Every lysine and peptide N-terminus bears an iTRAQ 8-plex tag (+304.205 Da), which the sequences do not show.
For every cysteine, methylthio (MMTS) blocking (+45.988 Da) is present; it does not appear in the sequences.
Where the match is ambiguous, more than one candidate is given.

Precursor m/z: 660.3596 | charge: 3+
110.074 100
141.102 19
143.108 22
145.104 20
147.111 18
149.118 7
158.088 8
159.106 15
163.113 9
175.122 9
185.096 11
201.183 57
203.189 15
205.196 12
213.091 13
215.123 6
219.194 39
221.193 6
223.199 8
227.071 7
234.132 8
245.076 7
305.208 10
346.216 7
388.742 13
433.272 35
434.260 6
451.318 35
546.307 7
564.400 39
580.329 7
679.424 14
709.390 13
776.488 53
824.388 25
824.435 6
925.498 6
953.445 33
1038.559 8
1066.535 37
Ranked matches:
1) QFEDELHPDLK (99%)
PTMs: only the fixed ones; Chemical formula: C75[13C]14H139N21[15N]2O27; Calculated mass: 1978.0621 Da; Error: -2.6 ppm; Explained intensity: 50%; Cleavages seen: 9 of 10; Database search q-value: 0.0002; Residues whose order the peaks leave open: D4-E5
Marked peaks: immonium H (110.074) | int ED (245.076) | y4 2+ (388.742) | b1 (433.272) | y1 (451.318) | y2 (564.400) | b2 (580.329) | y3 (679.424) | b3 (709.390) | y4 (776.488) | b5 (953.445) | b6 (1066.535)

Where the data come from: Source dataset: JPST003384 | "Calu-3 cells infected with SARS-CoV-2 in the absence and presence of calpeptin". The sample originates from Homo sapiens. The sample: strain: Calu-3; material: cells. Digestion enzyme: trypsin. Instrument: TripleTOF 5600.